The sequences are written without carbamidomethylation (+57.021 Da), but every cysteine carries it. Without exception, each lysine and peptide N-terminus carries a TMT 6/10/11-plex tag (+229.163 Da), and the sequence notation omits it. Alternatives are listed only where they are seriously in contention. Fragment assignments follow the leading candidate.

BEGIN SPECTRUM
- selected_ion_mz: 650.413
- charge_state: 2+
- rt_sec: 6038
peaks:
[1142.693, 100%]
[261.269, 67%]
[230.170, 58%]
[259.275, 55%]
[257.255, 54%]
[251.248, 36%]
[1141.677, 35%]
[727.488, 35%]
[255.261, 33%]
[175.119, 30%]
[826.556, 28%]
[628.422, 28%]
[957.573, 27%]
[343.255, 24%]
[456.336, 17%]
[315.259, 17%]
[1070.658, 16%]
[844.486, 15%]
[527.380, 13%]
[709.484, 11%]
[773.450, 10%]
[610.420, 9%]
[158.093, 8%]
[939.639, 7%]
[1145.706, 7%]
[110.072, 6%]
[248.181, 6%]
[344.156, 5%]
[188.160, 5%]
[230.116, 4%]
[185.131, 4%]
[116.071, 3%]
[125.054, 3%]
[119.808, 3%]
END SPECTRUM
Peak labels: 158.093 is y1-NH3 | 175.119 is y1 | 230.170 is tag ion | 315.259 is a1 | 343.255 is b1 | 344.156 is y3-NH3 | 456.336 is b2 | 527.380 is b3 | 610.420 is b4-H2O | 628.422 is b4 | 709.484 is b5-H2O | 727.488 is b5 | 773.450 is y7 | 826.556 is b6 | 844.486 is y8 | 939.639 is b7 | 957.573 is y9
Interpretation: LLATVVIGQ[Deamidated]R
Probability correct: 0.98
Competing matches: none in contention
Calculated monoisotopic mass: 1298.8125 Da
Matched intensity: 44%
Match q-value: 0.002
Neutral mass: 1298.811 Da

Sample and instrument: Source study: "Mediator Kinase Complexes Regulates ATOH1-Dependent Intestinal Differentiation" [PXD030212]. Species: Mus musculus. Conditions of this sample: material: small intestinal organoids. Cleaved with trypsin. Instrument of acquisition: Orbitrap Exploris 480.